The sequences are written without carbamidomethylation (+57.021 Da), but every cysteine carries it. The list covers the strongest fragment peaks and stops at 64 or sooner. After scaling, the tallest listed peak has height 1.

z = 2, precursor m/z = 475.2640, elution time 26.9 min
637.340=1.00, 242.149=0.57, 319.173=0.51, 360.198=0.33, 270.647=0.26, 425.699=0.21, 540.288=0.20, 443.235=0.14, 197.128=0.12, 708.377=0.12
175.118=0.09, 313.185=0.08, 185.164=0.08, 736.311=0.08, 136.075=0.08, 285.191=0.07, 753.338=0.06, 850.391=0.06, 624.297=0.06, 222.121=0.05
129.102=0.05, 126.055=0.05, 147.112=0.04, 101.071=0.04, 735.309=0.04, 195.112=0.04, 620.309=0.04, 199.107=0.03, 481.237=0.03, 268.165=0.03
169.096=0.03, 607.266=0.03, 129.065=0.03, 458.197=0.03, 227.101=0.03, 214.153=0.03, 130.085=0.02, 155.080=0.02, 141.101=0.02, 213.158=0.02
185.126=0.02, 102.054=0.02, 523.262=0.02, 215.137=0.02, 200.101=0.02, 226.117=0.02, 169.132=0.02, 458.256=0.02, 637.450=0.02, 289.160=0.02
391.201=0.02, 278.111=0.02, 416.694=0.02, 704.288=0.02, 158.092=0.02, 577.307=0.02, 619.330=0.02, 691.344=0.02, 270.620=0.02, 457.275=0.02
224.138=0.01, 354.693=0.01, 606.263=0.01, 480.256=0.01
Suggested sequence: GALAPPPGGGR
Confidence: 0.99
Modified residues: none
Chemical formula: C41H68N14O12
Calculated mass: 948.5141 Da
Share of listed intensity explained: 66%
Cleavages seen: 7 of 10
Protein: NECAP PHear domain-containing protein (AXG93_4225s1270, A0A176WTF1)
Protein positions: 198-208
Order not fixed by the main ion series: G1-A2, P7-G8
Annotated peaks:
mz,ion
175.118,y1
289.160,y3
443.235,y5
222.121,y5++
540.288,y6
270.647,y6++
637.340,y7
319.173,y7++
708.377,y8
354.693,y8++
129.065,b2
242.149,b3
313.185,b4
158.092,y1-NH3
523.262,y6-NH3
620.309,y7-NH3
691.344,y8-NH3
224.138,b3-H2O
101.071,a2
214.153,a3
285.191,a4
141.101,internal AP-CO
155.080,internal PG
169.096,internal AP
185.126,internal AL
195.112,internal PP

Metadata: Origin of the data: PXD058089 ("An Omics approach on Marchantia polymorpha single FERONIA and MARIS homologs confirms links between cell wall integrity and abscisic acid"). Source species: Marchantia polymorpha. Enzymatic digestion was performed using trypsin. The fragmentation method was HCD, and the measurements were made on Q Exactive Plus.